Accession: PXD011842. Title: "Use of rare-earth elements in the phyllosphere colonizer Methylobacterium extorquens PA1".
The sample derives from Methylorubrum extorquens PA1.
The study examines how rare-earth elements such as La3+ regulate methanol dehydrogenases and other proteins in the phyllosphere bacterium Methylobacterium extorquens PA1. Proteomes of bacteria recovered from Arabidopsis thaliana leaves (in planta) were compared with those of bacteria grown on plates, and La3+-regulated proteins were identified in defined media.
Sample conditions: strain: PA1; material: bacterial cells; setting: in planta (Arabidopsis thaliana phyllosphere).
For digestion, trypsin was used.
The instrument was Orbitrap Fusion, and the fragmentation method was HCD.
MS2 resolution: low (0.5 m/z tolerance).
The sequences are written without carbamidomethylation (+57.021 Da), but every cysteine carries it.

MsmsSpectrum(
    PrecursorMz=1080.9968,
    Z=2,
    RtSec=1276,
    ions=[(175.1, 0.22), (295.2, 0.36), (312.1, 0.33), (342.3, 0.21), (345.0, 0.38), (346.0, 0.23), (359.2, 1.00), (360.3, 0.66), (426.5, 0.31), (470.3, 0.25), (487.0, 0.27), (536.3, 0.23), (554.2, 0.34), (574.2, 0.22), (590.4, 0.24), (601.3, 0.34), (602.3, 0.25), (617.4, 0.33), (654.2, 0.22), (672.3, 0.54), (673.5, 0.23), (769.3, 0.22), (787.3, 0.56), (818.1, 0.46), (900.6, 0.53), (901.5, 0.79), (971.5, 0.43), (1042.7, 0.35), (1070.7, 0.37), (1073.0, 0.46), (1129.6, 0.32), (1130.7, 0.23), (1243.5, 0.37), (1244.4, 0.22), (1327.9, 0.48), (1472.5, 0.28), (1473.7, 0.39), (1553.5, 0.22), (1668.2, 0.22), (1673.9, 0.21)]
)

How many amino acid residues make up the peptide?
Length: 23 residues.

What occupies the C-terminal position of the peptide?
R = arginine.

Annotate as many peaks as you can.
y3+: 359.2
b10-NH3+: 901.5
y6+: 672.3
y9+: 900.6
p-NH3++: 1073.0
y10+: 971.5
y13+: 1243.5
y11+: 1042.7
y5+: 601.3
y12+: 1129.6
y15+ or b17-NH3+: 1472.5
y4-NH3+: 470.3
b7+: 590.4
y12+ 13C: 1130.7
y1+: 175.1
y13+ 13C: 1244.4
y6-H2O+: 654.2
y7-NH3+: 769.3
y3-NH3+: 342.3

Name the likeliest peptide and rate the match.
  GSTGADTVQTNSAAGGNANQPSR, probability 99%